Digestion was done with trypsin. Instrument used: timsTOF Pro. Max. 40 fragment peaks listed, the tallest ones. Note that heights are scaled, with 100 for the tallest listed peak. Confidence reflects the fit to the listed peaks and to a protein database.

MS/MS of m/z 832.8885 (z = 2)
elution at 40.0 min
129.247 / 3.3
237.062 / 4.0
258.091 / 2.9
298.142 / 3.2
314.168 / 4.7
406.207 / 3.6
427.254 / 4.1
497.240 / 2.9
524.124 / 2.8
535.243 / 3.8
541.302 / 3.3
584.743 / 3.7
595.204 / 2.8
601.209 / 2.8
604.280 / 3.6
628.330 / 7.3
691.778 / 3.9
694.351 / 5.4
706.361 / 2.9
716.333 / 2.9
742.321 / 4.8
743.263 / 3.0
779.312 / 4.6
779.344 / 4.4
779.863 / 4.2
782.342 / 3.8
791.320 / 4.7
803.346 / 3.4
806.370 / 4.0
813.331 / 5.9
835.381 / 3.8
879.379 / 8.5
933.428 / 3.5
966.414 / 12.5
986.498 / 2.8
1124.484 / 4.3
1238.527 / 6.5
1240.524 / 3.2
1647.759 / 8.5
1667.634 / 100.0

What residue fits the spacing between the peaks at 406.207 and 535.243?
Measured gap 129.036 versus residue mass 129.043: a match to glutamate (E).

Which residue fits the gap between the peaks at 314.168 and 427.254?
The distance between the peaks is 113.086, which fits the residue mass of leucine or isoleucine (L/I), 113.084.

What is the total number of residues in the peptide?
It contains 16 residues.

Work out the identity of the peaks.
[(406.21, "y4"), (535.24, "y5"), (879.38, "y8"), (966.41, "y9"), (1124.48, "y11"), (1238.53, "y12"), (314.17, "b3"), (427.25, "b4"), (541.30, "b5"), (628.33, "b6")]

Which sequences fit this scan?
LAELNSASTNEEGSSR [confident]

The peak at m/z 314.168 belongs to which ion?
m/z: 314.168 | Ion: b3 | Description: the first 3 residues (LAE), charge 1+

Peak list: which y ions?
y4, y5, y8, y9, y11 and y12.

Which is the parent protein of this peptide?
Transcription initiation factor TFIID subunit 4 (taf4, Q9P7S4), residues 225 to 240.